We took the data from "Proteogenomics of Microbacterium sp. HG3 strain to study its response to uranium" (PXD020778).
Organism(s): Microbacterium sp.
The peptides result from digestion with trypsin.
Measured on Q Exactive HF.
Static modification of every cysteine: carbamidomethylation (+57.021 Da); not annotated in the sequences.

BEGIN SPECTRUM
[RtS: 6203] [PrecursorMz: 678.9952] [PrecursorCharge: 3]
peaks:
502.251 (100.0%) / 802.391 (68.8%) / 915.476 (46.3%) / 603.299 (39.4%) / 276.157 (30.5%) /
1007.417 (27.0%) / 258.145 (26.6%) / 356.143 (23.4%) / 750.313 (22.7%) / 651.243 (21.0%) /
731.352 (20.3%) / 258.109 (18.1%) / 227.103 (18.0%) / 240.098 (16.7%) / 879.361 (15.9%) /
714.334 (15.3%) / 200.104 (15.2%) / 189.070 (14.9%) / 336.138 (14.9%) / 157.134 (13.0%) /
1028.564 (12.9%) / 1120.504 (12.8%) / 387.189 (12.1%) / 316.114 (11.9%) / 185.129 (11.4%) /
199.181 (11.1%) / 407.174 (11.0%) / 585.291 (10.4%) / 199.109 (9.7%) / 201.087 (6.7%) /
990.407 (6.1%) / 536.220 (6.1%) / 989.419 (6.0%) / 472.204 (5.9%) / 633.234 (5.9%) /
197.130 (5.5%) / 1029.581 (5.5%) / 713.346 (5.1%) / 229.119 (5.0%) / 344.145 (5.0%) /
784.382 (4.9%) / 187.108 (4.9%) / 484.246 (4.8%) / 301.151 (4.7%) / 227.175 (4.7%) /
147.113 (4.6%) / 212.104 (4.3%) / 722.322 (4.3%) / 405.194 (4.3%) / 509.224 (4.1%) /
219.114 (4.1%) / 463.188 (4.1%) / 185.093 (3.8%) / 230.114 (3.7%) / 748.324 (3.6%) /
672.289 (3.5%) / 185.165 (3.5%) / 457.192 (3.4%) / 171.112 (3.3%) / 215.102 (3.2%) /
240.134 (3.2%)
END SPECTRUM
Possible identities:
- MGFAEDVEQILAQTPEEK	99%
Molecular formula: C88H139N21O32S | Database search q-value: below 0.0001 | Order not fixed by the main ion series: M1-G2
Peak assignments: [(147.113, "y1"), (157.134, "internal LA-CO"), (171.112, "internal TP-CO"), (185.129, "internal LA"), (187.108, "internal DV-CO"), (189.070, "b2"), (199.109, "internal TP"), (199.181, "internal IL-CO"), (200.104, "internal AQ"), (201.087, "internal AE"), (212.104, "internal QT-H2O"), (215.102, "internal DV"), (219.114, "internal FA"), (227.103, "internal PE"), (227.175, "internal IL"), (229.119, "internal VE"), (230.114, "internal QT"), (240.098, "internal EQ-H2O"), (258.109, "internal EQ"), (258.145, "y2-H2O"), (276.157, "y2"), (301.151, "internal AQT"), (316.114, "internal AED"), (336.138, "b3"), (344.145, "internal EDV"), (356.143, "internal PEE"), (387.189, "y3-H2O"), (405.194, "y3"), (407.174, "b4"), (457.192, "internal TPEE"), (472.204, "internal DVEQ"), (484.246, "y4-H2O"), (502.251, "y4"), (536.220, "b5"), (585.291, "y5-H2O"), (603.299, "y5"), (633.234, "b6-H2O"), (651.243, "b6"), (713.346, "y6-H2O"), (714.334, "y6-NH3"), (722.322, "a7"), (731.352, "y6"), (750.313, "b7"), (784.382, "y7-H2O"), (802.391, "y7"), (879.361, "b8"), (915.476, "y8"), (989.419, "b9-H2O"), (990.407, "b9-NH3"), (1007.417, "b9"), (1028.564, "y9"), (1120.504, "b10")]